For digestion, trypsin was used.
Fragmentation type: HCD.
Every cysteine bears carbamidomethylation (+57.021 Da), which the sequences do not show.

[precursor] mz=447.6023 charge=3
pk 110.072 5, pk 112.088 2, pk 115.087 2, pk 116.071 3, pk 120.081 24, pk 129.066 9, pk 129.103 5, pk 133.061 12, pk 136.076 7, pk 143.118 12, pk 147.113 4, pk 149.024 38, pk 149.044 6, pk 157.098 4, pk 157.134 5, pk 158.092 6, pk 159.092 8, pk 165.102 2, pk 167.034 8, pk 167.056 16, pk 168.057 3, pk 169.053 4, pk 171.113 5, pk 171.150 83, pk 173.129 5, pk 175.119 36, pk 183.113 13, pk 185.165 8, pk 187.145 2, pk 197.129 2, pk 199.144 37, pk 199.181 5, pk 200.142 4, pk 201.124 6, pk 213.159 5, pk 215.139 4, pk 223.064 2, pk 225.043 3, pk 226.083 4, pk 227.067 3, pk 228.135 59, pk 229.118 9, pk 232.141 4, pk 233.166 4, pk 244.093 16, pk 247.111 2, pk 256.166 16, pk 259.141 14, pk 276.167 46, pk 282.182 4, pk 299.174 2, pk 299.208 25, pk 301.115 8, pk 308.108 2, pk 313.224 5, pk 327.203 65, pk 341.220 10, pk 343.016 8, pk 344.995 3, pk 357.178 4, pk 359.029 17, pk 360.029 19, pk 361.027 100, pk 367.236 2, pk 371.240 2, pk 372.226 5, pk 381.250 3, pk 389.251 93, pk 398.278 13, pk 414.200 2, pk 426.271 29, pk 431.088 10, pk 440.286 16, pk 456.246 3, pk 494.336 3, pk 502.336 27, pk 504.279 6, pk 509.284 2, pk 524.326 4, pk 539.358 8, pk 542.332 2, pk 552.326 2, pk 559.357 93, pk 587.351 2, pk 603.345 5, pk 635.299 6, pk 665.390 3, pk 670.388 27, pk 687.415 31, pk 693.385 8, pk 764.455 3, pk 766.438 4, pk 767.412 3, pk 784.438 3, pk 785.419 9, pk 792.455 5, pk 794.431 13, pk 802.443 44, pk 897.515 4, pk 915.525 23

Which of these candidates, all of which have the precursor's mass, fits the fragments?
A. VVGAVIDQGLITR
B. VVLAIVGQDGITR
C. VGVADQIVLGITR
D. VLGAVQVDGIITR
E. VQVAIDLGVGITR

Which one? A, VVGAVIDQGLITR.

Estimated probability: 0.99
Peak assignments: 112.088 imm(R-NH3), 129.066 internal GA, 129.103 internal VG-CO, 143.118 internal AV-CO, 157.098 internal VG, 158.092 y1-NH3, 171.113 internal AV, 171.150 a2, 175.119 y1, 185.165 internal VI-CO, 187.145 internal IT-CO, 197.129 internal IT-H2O, 199.144 b2, 201.124 internal ID-CO, 213.159 internal VI, 215.139 internal IT, 228.135 internal VGA, 229.118 internal ID, 244.093 internal DQ, 256.166 b3, 259.141 y2-NH3, 276.167 y2, 299.174 internal QGL, 299.208 a4, 301.115 internal DQG, 327.203 b4, 341.220 internal GAVI, 357.178 internal IDQ, 371.240 y3-H2O, 372.226 y3-NH3, 389.251 y3, 398.278 a5, 414.200 internal IDQG, 426.271 b5, 456.246 internal VIDQ, 502.336 y4, 539.358 b6, 542.332 y5-NH3, 559.357 y5, 670.388 y6-NH3, 687.415 y6, 784.438 y7-H2O, 785.419 y7-NH3, 802.443 y7, 897.515 y8-H2O, 915.525 y8